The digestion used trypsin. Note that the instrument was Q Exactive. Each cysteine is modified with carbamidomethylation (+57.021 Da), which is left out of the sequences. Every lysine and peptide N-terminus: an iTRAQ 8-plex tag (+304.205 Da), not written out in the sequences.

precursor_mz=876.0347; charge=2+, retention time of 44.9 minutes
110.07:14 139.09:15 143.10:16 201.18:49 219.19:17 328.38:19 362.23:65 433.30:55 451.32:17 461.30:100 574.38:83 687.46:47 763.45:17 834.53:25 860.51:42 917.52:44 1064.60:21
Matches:
  GVLLFGPPGTGK: very high, 99%
Modifications: only the fixed ones
Molecular formula: C68[13C]14H135N19[15N]2O20
Theoretical neutral mass: 1750.0603 Da
Precursor mass error: -3.1 ppm
Matched intensity: 80%
Neutral mass: 1750.055 Da
Explained peaks: b1 362.23 | a2 433.30 | y1 451.32 | b2 461.30 | b3 574.38 | b4 687.46 | y5 763.45 | b5 834.53 | y6 860.51 | y7 917.52 | y8 1064.60